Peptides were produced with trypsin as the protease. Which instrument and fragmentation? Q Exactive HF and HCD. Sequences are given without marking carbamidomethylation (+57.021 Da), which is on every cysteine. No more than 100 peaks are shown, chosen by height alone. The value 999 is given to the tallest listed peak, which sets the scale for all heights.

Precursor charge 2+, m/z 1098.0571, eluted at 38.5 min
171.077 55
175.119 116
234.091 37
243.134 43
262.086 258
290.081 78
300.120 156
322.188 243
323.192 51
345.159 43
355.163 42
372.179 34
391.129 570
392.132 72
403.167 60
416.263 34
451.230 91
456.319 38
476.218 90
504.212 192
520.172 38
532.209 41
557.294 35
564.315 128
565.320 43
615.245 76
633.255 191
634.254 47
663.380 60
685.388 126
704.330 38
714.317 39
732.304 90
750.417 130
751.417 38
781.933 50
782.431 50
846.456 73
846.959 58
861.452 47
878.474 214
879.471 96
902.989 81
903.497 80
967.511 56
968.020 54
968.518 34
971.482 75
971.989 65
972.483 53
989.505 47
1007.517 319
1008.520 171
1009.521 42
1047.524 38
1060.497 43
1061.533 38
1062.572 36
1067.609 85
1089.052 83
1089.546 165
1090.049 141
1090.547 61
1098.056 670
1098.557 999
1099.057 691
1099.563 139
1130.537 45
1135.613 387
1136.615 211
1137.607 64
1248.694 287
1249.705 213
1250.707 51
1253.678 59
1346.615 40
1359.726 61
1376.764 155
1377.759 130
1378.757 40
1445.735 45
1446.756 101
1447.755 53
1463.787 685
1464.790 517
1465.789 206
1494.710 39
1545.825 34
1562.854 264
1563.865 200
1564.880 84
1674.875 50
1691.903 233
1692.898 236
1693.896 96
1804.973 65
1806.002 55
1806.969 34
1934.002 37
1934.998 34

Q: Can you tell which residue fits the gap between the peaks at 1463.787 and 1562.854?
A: It works out to 99.067, which fits valine (V) (residue mass 99.068).

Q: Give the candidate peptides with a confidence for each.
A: TCEIEVSQLKEQSVLEFR (0.99)

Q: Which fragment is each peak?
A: y1+ (175.12) | y2+ (322.19) | y3+ (451.23) | y4+ (564.32) | y5+ (663.38) | y6+ (750.42) | y7+ (878.47) | y8+ (1007.52) | y9+ (1135.61) | y10+ (1248.69) | y11+ (1376.76) | y12+ (1463.79) | y13+ (1562.85) | y13++ (781.93) | y14+ (1691.90) | y14++ (846.46) | y15+ (1804.97) | y15++ (902.99) | y16+ (1934.00) | y16++ (967.51) | y17++ (1047.52) | b2+ (262.09) | b3+ (391.13) | b4+ (504.21) | b5+ (633.26) | b9+ (1060.50) | y7-NH3+ (861.45) | y8-H2O+ (989.51) | y11-NH3+ (1359.73) | y12-NH3+ (1446.76) | y13-NH3+ (1545.83) | y14-NH3+ (1674.88) | b5-H2O+ (615.25) | b6-H2O+ (714.32) | a2+ (234.09) | a4+ (476.22) | precursor-H2O++ (1089.05) | precursor-NH3++ (1089.55) | precursor++ (1098.06) | internal-EI (243.13) | internal-CE (290.08) | internal-EIE (372.18) | internal-CEI (403.17) | internal-CEIE (532.21) | y2+ 13C (323.19) | b3+ 13C (392.13) | y4+ 13C (565.32) | b5+ 13C (634.25) | y6+ 13C (751.42) | y13++ 13C (782.43) | y14++ 13C (846.96) | y7+ 13C (879.47) | y15++ 13C (903.50) | y16++ 13C (968.02) | y16++ 13C2 (968.52) | y8+ 13C (1008.52) | y8+ 13C2 (1009.52) | precursor-NH3++ 13C (1090.05) | precursor-NH3++ 13C2 (1090.55) | precursor++ 13C (1098.56) | precursor++ 13C2 (1099.06) | precursor++ 13C3 (1099.56) | y9+ 13C (1136.62) | y10+ 13C (1249.71) | y10+ 13C2 (1250.71) | y11+ 13C (1377.76) | y11+ 13C2 (1378.76) | y12-NH3+ 13C (1447.76) | y12+ 13C (1464.79) | y12+ 13C2 (1465.79) | y13+ 13C (1563.87) | y13+ 13C2 (1564.88) | y14+ 13C (1692.90) | y14+ 13C2 (1693.90) | y16+ 13C (1935.00)